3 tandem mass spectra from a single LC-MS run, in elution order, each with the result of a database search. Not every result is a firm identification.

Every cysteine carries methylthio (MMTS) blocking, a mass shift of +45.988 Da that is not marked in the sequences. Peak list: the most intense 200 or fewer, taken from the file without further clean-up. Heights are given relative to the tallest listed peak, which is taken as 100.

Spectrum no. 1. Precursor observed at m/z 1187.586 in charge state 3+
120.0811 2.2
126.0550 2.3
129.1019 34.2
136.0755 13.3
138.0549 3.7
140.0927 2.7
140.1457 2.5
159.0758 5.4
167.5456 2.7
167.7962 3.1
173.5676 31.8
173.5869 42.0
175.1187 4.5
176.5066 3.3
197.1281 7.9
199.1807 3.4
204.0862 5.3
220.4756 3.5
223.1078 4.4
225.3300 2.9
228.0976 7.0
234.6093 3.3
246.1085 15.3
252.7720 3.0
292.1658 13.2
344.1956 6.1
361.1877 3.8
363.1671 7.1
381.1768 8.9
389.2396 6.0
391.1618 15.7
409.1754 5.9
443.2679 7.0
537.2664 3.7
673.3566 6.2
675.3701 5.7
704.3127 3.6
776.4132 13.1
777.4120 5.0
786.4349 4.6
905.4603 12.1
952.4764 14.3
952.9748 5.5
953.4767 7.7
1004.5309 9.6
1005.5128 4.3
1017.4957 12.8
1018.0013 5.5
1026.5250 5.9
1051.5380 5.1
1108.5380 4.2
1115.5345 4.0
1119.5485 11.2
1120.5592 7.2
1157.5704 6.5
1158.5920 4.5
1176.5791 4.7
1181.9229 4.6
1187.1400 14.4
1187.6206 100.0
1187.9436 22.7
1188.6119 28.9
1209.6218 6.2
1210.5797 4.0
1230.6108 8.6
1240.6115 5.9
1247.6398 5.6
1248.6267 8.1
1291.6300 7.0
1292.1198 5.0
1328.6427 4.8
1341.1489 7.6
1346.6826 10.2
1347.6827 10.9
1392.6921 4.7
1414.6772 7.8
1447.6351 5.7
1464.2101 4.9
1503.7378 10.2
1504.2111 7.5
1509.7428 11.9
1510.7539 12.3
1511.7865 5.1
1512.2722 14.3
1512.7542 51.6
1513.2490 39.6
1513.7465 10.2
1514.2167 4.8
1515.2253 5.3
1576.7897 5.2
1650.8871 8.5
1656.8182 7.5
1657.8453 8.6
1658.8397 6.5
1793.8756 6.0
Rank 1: unassigned

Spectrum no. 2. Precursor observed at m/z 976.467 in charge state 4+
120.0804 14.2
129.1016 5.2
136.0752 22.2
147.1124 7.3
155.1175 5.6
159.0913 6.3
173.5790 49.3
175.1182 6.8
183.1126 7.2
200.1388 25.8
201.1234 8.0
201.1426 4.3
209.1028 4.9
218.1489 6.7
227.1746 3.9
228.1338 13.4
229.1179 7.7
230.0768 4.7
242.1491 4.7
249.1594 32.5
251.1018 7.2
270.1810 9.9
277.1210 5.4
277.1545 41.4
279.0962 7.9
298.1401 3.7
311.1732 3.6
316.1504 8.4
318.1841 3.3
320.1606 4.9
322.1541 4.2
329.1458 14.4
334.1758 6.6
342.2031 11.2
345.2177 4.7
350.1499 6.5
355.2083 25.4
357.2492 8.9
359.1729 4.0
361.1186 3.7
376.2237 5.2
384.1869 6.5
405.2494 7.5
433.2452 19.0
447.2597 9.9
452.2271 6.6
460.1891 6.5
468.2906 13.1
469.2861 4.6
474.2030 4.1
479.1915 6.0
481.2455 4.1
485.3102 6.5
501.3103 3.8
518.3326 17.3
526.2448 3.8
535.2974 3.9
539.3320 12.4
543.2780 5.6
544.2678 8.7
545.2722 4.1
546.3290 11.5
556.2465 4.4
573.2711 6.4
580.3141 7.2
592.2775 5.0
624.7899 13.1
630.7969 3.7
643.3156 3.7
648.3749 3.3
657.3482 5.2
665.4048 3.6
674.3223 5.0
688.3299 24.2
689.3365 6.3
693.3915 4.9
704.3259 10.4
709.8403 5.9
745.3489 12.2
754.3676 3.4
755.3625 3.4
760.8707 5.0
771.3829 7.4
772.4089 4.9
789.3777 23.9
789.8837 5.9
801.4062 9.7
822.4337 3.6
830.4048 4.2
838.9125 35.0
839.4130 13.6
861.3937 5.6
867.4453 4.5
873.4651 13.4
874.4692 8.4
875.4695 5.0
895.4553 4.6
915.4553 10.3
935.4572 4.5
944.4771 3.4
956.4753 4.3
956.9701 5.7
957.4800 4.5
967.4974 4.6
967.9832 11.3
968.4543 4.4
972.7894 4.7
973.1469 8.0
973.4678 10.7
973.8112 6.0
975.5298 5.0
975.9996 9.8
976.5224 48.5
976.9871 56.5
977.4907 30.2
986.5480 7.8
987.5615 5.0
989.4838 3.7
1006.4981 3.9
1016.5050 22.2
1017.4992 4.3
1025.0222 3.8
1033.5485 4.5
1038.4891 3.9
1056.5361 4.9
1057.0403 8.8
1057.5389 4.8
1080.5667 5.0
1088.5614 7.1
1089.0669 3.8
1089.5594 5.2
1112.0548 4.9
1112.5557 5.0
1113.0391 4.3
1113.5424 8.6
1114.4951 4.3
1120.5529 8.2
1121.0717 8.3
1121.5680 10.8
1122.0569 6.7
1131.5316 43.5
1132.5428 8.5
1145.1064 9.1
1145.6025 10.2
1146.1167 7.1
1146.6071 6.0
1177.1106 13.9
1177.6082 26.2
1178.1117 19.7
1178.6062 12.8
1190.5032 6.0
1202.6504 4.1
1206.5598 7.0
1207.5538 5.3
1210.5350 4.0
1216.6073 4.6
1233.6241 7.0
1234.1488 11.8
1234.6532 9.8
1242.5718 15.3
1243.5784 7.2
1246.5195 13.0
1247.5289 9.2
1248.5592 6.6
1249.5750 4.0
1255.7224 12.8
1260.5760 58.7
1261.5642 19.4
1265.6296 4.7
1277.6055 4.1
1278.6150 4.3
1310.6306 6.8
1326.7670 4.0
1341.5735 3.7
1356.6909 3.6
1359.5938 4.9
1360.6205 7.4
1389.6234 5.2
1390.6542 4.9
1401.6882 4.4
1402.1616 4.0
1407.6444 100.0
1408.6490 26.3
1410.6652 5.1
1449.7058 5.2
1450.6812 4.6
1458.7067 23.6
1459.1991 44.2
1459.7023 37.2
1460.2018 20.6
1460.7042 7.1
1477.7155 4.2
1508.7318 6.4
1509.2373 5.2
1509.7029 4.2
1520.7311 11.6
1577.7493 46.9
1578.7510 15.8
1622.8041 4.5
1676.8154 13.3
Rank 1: DLRFQSSAVM(ox)ALQEASEAYLVGLFEDTNLCAIHAK, good
Peak identities:
| m/z | ion |
|---|---|
| 147.1124 | y1 |
| 218.1489 | y2 |
| 355.2083 | y3 |
| 468.2906 | y4 |
| 539.3320 | y5 |
| 688.3299 | y6 |
| 801.4062 | y7 |
| 915.4553 | y8 |
| 1016.5050 | y9 |
| 1131.5316 | y10 |
| 1260.5760 | y11 |
| 630.7969 | y11²⁺ |
| 1407.6444 | y12 |
| 704.3259 | y12²⁺ |
| 1520.7311 | y13 |
| 760.8707 | y13²⁺ |
| 1577.7493 | y14 |
| 789.3777 | y14²⁺ |
| 1676.8154 | y15 |
| 838.9125 | y15²⁺ |
| 895.4553 | y16²⁺ |
| 1120.5529 | y20²⁺ |
| 229.1179 | b2 |
| 129.1016 | y1-H2O |
| 200.1388 | y2-H2O |
| 1114.4951 | y10-NH3 |
| 1242.5718 | y11-H2O |
| 1389.6234 | y12-H2O |
| 830.4048 | y15-NH3²⁺ |
| 967.9832 | y17-H2O²⁺ |
| 643.3156 | b5-NH3 |
| 201.1234 | a2 |
| 209.1028 | int(HA) |
| 228.1338 | int(NL) |
| 242.1491 | int(LQ) |
| 249.1594 | int(YL-CO) |
| 270.1810 | int(LVG) |
| 277.1210 | int(FE) |
| 277.1545 | int(YL) |
| 318.1841 | int(GLF) |
| 329.1458 | int(QEA) |
| 376.2237 | int(YLV) |
| 433.2452 | int(YLVG) |
| 447.2597 | int(AYLV) |
| 120.0804 | immonium F |
| 136.0752 | immonium Y |
| 201.1426 | y2-H2O 13C |
| 689.3365 | y6 13C |
| 789.8837 | y14²⁺ 13C |
| 839.4130 | y15²⁺ 13C |
| 1132.5428 | y10 13C |
| 1243.5784 | y11-H2O 13C |
| 1408.6490 | y12 13C |
| 1578.7510 | y14 13C |

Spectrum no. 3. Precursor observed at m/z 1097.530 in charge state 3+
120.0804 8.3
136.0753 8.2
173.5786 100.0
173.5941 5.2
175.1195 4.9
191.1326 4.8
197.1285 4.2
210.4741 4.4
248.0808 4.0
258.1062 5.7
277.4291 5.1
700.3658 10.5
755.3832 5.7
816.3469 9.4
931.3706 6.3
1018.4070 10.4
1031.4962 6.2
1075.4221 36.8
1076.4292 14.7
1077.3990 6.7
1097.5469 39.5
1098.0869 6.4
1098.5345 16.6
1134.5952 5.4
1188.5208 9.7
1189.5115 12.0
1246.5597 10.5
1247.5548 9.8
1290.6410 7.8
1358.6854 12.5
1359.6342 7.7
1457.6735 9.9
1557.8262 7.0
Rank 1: VLQELGLNQEQFVDLCILLGSDYCESIR isolated at M+1, tentative
Peak identities:
| m/z | ion |
|---|---|
| 175.1195 | y1 |
| 816.3469 | y6 |
| 931.3706 | y7 |
| 1018.4070 | y8 |
| 1075.4221 | y9 |
| 1188.5208 | y10 |
| 120.0804 | immonium F |
| 136.0753 | immonium Y |
| 1076.4292 | y9 13C |

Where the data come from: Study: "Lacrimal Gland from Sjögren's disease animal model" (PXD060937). The sample was prepared from Mus musculus. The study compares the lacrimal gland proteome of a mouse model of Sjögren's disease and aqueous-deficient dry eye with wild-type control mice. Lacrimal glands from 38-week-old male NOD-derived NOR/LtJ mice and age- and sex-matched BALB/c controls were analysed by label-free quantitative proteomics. Recorded for this sample: material: lacrimal gland; strain: NOR/LtJ (NOD-derived); health: Sjögren's disease model (dry eye); time: 38 weeks of age; extract: urea lysate, S-Trap tryptic digest. Digestion of the proteins employed trypsin. Fragment spectra were generated by HCD and measured on Orbitrap Fusion ETD.